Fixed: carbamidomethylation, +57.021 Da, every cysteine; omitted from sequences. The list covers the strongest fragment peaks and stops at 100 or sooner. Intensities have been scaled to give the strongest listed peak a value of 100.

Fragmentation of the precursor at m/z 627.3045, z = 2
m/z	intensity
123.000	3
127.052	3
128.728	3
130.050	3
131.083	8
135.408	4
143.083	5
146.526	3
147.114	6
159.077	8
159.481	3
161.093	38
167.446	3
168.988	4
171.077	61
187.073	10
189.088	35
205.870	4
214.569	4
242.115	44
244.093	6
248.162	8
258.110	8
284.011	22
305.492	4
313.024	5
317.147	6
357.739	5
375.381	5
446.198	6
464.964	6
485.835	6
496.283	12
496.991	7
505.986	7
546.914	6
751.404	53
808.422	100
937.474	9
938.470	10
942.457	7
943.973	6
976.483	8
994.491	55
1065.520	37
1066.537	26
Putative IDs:
* TSAGEGPSATFTK [near certain]
Theoretical neutral mass: 1252.5935 Da
Precursor mass error: +0.7 ppm
Matched intensity: 76%
Cleavages seen: 8 of 12
Protein match: Oncostatin-M-specific receptor subunit beta (OSMR, Q99650)
Location: 718-730
Protein's organism: Homo sapiens
Stretches of unproven order: T1-S2, P7-A9, T10-F11
Fragment ions:
131.08  SA-CO internal
147.11  y1
159.08  SA internal
161.09  a2
171.08  b2-H2O
187.07  GE internal
189.09  b2
242.12  b3-H2O
244.09  GEG internal
248.16  y2
258.11  AGE internal
317.15  b4
496.28  y4
751.40  y7
808.42  y8
937.47  y9
938.47  y9 M+1
976.48  y10-H2O
994.49  y10
1065.52  y11

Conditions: Species: Homo sapiens. These are HCD spectra.